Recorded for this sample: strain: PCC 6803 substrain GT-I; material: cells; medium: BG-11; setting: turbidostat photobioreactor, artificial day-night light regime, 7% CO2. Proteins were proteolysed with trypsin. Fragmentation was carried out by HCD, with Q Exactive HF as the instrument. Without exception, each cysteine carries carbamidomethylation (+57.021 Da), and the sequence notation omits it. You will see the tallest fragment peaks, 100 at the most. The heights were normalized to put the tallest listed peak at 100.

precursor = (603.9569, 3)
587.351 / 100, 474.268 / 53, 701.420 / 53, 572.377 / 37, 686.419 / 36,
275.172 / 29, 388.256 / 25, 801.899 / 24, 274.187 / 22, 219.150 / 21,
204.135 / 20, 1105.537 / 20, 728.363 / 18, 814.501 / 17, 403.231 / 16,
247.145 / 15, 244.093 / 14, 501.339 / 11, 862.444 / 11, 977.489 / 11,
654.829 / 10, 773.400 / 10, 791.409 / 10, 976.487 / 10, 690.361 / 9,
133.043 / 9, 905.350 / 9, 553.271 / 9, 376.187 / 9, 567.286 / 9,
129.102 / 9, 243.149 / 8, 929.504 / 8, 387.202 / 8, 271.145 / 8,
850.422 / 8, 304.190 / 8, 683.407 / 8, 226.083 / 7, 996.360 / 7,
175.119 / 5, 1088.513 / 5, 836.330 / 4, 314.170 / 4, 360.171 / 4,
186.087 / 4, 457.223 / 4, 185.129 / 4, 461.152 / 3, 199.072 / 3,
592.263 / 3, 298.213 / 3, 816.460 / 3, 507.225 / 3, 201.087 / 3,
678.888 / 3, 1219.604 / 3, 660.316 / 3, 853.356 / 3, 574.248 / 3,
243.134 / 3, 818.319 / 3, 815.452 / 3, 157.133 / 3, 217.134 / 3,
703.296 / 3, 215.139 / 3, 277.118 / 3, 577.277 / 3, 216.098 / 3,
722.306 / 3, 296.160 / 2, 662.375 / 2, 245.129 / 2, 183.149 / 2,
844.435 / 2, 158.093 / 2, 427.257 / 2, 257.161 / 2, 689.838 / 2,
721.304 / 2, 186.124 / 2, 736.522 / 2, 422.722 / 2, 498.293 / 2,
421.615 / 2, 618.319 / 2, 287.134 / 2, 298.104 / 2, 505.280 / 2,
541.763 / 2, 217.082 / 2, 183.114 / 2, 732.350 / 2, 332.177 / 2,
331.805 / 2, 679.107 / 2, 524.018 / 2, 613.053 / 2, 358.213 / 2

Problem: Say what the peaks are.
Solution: 129.102 -> y1-H2O, 133.043 -> immonium C(cam), 186.124 -> y2-H2O, 204.135 -> y2, 219.150 -> a2, 247.145 -> b2, 257.161 -> y3-H2O, 275.172 -> y3, 296.160 -> int. LEA-H2O, 298.213 -> int. AIL, 314.170 -> int. LEA, 376.187 -> b3, 388.256 -> y4, 427.257 -> int. LEAI, 461.152 -> int. SEED, 501.339 -> y5, 572.377 -> y6, 574.248 -> b5-H2O, 592.263 -> b5, 683.407 -> y7-H2O, 701.420 -> y7, 703.296 -> b6-H2O, 721.304 -> b6, 814.501 -> y8, 818.319 -> b7-H2O, 836.330 -> b7, 996.360 -> b8

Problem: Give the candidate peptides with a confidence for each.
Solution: VFESEEDCLEAILAGK, 0.99

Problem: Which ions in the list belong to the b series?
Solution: b2, b3, b5, b6, b7 and b8.

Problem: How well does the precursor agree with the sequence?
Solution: Theoretical m/z = 603.9574, thus error = -0.8 ppm.

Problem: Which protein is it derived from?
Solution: Dihydroxy-acid dehydratase (ilvD, P74689), residues 410 to 425.

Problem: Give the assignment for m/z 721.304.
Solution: The peak at m/z 721.304 is the ion b6, which here means the first 6 residues (VFESEE), charge 1+.